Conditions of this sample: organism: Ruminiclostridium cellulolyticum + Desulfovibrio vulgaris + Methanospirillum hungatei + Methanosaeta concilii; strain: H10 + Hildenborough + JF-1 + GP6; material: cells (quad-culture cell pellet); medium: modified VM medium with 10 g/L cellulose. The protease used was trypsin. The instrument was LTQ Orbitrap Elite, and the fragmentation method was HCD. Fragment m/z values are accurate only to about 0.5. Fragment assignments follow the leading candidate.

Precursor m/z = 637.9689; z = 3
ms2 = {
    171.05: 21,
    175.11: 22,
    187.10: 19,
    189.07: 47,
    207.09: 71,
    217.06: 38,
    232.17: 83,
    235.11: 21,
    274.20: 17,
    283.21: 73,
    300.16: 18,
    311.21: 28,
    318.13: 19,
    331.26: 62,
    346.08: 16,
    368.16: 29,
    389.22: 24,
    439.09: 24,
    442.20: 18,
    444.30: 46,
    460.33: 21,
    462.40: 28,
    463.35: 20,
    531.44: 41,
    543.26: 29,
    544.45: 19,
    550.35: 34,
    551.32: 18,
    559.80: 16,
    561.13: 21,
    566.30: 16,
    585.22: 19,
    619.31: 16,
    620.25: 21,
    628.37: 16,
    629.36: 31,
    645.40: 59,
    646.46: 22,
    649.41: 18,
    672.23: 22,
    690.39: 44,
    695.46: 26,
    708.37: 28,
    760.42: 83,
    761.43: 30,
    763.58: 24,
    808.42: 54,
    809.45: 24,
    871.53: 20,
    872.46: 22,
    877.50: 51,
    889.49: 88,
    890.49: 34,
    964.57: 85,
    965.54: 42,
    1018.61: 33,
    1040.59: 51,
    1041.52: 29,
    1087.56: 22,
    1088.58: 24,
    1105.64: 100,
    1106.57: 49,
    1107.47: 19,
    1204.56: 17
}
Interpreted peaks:
* 175.11 = y1
* 232.17 = y2
* 331.26 = y3
* 444.30 = y4
* 531.44 = y5
* 645.40 = y6
* 760.42 = y7
* 889.49 = y8
* 1018.61 = y9
* 1105.64 = y10
* 1204.56 = y11
* 189.07 = b2
* 318.13 = b3
* 389.22 = b4
* 460.33 = b5
* 708.37 = b7
* 628.37 = y6-NH3
* 871.53 = y8-H2O
* 872.46 = y8-NH3
* 1087.56 = y10-H2O
* 171.05 = b2-H2O
* 300.16 = b3-H2O
* 442.20 = b5-H2O
* 543.26 = b6-H2O
* 690.39 = b7-H2O
* 646.46 = y6 iso1
* 761.43 = y7 iso1
* 890.49 = y8 iso1
* 1106.57 = y10 iso1
Best candidate: STEAATFVSEEDNSLVGR
Chance of being right: 0.99
Alternative assignments: nothing close
Calculated monoisotopic mass: 1910.8858 Da
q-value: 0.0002
Protein: NLP/P60 protein (Ccel_1956, B8I3G1)